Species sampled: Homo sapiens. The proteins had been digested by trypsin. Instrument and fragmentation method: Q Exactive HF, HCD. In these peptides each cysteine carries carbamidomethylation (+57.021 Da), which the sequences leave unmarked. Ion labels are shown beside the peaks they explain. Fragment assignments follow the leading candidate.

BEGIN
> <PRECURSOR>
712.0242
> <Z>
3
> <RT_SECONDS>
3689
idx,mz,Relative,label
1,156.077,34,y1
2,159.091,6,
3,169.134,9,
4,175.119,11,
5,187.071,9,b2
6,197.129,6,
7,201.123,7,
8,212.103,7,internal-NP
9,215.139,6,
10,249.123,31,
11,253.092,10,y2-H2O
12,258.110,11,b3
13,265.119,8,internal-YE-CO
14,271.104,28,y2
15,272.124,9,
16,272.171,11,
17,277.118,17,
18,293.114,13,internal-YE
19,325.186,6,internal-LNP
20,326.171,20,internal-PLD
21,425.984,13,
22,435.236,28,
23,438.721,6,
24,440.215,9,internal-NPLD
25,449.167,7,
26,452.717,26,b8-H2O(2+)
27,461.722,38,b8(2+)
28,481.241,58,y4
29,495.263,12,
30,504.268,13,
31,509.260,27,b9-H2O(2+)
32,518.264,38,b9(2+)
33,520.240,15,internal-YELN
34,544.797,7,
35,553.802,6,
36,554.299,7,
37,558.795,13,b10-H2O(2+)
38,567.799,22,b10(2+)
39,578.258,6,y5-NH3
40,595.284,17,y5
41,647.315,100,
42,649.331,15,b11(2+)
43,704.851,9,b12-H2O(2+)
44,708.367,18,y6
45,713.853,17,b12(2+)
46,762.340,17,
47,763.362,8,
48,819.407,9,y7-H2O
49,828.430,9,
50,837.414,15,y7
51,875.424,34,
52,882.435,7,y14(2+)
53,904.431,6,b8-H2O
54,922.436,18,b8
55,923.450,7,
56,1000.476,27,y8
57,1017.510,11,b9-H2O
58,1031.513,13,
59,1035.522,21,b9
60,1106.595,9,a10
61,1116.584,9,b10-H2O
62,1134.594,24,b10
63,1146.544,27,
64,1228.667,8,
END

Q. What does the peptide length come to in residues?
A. Residues: 18.

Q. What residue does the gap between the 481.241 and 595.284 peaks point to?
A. The spacing of 114.043 matches asparagine (N), whose residue mass is 114.043.

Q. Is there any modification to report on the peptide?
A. No reportable modification.

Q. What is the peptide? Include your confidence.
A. EGAIHREELVYELNPLDH
Estimated confidence: 0.99
Alternatives: none

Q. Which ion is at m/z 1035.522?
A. What appears at m/z 1035.522 is b9, namely the first 9 residues (EGAIHREEL), charge 1+.